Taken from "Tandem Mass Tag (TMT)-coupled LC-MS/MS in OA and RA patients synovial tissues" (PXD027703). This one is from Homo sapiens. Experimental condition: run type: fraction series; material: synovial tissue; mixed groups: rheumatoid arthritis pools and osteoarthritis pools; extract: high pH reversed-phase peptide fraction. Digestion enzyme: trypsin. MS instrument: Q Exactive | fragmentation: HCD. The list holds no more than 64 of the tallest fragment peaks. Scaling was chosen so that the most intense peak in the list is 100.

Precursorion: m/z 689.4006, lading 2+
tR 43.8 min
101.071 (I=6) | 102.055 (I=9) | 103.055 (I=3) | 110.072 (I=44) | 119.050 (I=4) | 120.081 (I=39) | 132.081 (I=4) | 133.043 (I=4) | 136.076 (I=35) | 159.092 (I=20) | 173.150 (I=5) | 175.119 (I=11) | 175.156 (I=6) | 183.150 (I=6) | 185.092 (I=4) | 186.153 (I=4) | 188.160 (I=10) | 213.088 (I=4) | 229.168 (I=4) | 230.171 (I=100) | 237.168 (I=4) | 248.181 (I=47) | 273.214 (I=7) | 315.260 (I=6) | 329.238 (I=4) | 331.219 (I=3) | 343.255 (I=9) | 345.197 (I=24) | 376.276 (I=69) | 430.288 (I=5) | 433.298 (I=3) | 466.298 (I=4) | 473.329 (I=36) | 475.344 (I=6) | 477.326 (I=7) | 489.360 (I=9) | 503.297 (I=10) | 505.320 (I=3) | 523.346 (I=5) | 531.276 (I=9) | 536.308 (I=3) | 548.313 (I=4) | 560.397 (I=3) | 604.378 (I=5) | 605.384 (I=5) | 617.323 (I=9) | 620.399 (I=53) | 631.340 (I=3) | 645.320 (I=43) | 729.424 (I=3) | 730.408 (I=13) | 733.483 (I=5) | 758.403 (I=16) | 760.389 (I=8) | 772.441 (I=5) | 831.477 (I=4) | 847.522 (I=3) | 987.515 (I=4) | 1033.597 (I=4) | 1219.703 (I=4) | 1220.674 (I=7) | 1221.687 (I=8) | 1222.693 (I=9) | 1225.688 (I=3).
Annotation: 376.276 is y1 +K[TMT6plex] | 523.346 is y2 +F | 620.399 is y3 +P | 733.483 is y4 +I | 847.522 is y5 +N | 1033.597 is y6 +W | 345.197 is b1 +[TMT6plex]-D | 531.276 is b2 +W | 645.320 is b3 +N | 758.403 is b4 +I | 617.323 is a3 | 730.408 is a4 | 120.081 is Imm-F | 159.092 is Imm-W | 230.171 is intact tag
Call: [TMT6plex]-DWNIPFK[TMT6plex] (confident, 99%)
Calculated mass: 1376.7858 Da | Precursor mass error: +0.6 ppm | Share of listed intensity explained: 50% | Bond coverage: 6 of 6 | Neutral mass: 1376.787 Da | Residues whose order the peaks leave open: none